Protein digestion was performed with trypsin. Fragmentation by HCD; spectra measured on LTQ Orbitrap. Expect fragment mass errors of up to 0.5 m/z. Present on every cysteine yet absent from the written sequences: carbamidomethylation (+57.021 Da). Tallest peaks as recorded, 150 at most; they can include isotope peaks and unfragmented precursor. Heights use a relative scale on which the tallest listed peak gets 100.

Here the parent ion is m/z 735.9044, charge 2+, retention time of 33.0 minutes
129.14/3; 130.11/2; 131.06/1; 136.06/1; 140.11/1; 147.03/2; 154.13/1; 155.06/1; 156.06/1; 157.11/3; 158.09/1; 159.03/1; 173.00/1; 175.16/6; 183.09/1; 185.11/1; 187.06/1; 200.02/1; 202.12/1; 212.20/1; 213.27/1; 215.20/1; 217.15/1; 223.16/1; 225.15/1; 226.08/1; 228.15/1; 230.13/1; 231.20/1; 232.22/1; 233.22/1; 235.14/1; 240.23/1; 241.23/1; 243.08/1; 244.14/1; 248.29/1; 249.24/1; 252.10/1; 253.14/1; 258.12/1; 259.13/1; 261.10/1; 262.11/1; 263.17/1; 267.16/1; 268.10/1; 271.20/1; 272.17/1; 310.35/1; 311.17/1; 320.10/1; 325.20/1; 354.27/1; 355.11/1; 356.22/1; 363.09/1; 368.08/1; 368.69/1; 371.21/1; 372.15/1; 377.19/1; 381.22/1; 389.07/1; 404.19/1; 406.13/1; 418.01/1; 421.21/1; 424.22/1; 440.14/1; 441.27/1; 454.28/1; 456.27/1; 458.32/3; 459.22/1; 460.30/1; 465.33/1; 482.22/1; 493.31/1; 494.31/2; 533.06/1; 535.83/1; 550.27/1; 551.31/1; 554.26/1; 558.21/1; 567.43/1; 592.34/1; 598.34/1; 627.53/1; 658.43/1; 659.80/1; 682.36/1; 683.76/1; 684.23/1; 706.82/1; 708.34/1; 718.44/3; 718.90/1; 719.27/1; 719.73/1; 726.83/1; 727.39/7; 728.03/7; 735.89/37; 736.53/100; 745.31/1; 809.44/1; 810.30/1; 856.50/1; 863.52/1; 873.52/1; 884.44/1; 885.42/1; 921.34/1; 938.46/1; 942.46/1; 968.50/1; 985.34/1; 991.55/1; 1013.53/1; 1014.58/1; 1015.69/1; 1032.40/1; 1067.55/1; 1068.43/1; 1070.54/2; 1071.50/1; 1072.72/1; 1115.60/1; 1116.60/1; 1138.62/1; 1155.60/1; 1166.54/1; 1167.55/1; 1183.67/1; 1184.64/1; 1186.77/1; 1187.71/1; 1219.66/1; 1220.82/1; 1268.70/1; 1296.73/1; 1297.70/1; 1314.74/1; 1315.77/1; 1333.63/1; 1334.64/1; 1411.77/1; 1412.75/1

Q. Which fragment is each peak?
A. a1 = 129.14, y1-H2O = 157.11, y1 = 175.16, b2-H2O = 267.16, b2-NH3 = 268.10, y2-NH3 = 271.20, b3 = 356.22, y4 = 458.32, y4 M+1 = 459.22, b5 = 598.34, y6 = 658.43, b6-H2O = 708.34, p-H2O++ = 726.83, y7 = 745.31, y8 = 873.52, b8 = 884.44, b9 = 1013.53, b10 = 1070.54, b10 M+1 = 1071.50, y10 = 1115.60, y10 M+1 = 1116.60, b11-NH3 = 1166.54, b11-NH3 M+1 = 1167.55, b11 = 1183.67, b11 M+1 = 1184.64, y11 = 1186.77, y11 M+1 = 1187.71, a12 = 1268.70, b12 = 1296.73, b12 M+1 = 1297.70, y12 = 1314.74, y12 M+1 = 1315.77

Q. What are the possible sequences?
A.
#1 RQALEQSAEGLIR [99%]

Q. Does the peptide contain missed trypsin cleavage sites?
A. Missed after R1; count 1.

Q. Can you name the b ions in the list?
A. b3, b5, b8, b9, b10, b11 and b12.